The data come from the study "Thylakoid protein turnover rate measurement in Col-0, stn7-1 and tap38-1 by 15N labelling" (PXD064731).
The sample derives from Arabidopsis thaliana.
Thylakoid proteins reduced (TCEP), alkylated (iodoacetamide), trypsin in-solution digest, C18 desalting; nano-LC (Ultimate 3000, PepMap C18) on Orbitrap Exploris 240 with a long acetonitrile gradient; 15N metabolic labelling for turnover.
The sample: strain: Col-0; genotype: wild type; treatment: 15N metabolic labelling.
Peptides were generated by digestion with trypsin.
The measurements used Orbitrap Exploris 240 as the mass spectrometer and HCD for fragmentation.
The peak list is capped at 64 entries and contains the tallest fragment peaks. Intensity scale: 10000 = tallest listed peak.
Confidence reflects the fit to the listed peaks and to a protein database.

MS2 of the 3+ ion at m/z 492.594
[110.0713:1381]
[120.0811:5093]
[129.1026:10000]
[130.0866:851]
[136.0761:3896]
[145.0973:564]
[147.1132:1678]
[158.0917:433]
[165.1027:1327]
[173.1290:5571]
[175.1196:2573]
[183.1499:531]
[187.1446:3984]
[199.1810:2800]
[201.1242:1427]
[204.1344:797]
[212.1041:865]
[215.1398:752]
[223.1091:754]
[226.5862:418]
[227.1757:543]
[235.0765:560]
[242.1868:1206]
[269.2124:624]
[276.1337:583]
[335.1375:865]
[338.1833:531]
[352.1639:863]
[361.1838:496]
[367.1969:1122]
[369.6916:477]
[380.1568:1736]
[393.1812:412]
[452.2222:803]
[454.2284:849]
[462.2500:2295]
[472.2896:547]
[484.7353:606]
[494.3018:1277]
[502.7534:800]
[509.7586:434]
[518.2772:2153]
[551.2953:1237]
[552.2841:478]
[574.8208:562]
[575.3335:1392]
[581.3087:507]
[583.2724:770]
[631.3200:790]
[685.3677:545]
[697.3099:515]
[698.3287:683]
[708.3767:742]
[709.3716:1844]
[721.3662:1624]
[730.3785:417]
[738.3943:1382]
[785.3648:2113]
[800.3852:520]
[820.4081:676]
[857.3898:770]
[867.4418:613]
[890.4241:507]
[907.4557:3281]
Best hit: TLKEHEYIGMVR
Certainty: 0.99
PTMs: none
Molecular formula: C65H106N18O19S
Calculated monoisotopic mass: 1474.7602 Da
Matched intensity: 26%
Bond coverage: 7 of 11
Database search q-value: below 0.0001
Neutral mass: 1474.760 Da
Order taken from the database: T1-L2, K3-E4, G9-V11
Assignments:
[110.0713:1381] "immonium H"
[120.0811:5093] "unknown"
[129.1026:10000] "unknown"
[130.0866:851] "unknown"
[136.0761:3896] "immonium Y"
[145.0973:564] "unknown"
[147.1132:1678] "unknown"
[158.0917:433] "y1-NH3"
[165.1027:1327] "unknown"
[173.1290:5571] "unknown"
[175.1196:2573] "y1"
[183.1499:531] "unknown"
[187.1446:3984] "a2"
[199.1810:2800] "unknown"
[201.1242:1427] "unknown"
[204.1344:797] "unknown"
[212.1041:865] "unknown"
[215.1398:752] "b2"
[223.1091:754] "unknown"
[226.5862:418] "unknown"
[227.1757:543] "unknown"
[235.0765:560] "unknown"
[242.1868:1206] "unknown"
[269.2124:624] "unknown"
[276.1337:583] "unknown"
[335.1375:865] "unknown"
[338.1833:531] "unknown"
[352.1639:863] "unknown"
[361.1838:496] "b6-NH3++"
[367.1969:1122] "unknown"
[369.6916:477] "b6++"
[380.1568:1736] "unknown"
[393.1812:412] "unknown"
[452.2222:803] "unknown"
[454.2284:849] "unknown"
[462.2500:2295] "y4"
[472.2896:547] "unknown"
[484.7353:606] "unknown"
[494.3018:1277] "unknown"
[502.7534:800] "y8++"
[509.7586:434] "unknown"
[518.2772:2153] "unknown"
[551.2953:1237] "unknown"
[552.2841:478] "unknown"
[574.8208:562] "unknown"
[575.3335:1392] "y5"
[581.3087:507] "unknown"
[583.2724:770] "unknown"
[631.3200:790] "y10++"
[685.3677:545] "unknown"
[697.3099:515] "unknown"
[698.3287:683] "unknown"
[708.3767:742] "unknown"
[709.3716:1844] "unknown"
[721.3662:1624] "y6-NH3"
[730.3785:417] "unknown"
[738.3943:1382] "y6"
[785.3648:2113] "unknown"
[800.3852:520] "unknown"
[820.4081:676] "unknown"
[857.3898:770] "unknown"
[867.4418:613] "y7"
[890.4241:507] "unknown"
[907.4557:3281] "unknown"